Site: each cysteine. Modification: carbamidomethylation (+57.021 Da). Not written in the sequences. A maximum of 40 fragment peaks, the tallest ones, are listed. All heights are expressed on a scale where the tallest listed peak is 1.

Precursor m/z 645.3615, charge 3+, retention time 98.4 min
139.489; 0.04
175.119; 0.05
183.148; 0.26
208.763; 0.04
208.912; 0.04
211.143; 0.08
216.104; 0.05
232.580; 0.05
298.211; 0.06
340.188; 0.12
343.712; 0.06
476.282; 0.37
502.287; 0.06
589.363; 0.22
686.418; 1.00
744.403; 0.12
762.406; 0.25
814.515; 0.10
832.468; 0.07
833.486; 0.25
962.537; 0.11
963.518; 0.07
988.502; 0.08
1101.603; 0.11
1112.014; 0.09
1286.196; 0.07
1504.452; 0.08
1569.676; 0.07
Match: KLNGFTTPLEFPISTLR
P(correct): 0.90
Modifications: none
Molecular formula: C90H144N22O25
Calculated mass: 1933.0673 Da
Precursor error: -2.4 ppm
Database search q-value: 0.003
Protein: Transcription elongation factor SPT5 (SPT5, P27692)
Observed mass: 1933.063 Da
Peptide ends: one end was not made by the enzyme
Residues the ladder does not order: K1-T7, P8-L9, S14-L16
Fragment assignments:
139.489; 0.04 ?
175.119; 0.05 y1
183.148; 0.26 PL-CO internal
208.763; 0.04 ?
208.912; 0.04 ?
211.143; 0.08 PL internal
216.104; 0.05 ?
232.580; 0.05 ?
298.211; 0.06 ?
340.188; 0.12 PLE internal
343.712; 0.06 y6++
476.282; 0.37 y4
502.287; 0.06 ?
589.363; 0.22 y5
686.418; 1.00 y6
744.403; 0.12 b7-H2O
762.406; 0.25 b7
814.515; 0.10 ?
832.468; 0.07 ?
833.486; 0.25 y7
962.537; 0.11 y8
963.518; 0.07 ?
988.502; 0.08 ?
1101.603; 0.11 b10
1112.014; 0.09 ?
1286.196; 0.07 ?
1504.452; 0.08 ?
1569.676; 0.07 ?

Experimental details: Sample from Saccharomyces cerevisiae. Sample details: strain: S288c (ATCC 204508); material: tryptic digest of whole cells with spiked-in protein digests; spike-in mixture: sample 1. Digestion protease: trypsin. The peptide ions were fragmented by HCD; the mass spectrometer was Q Exactive.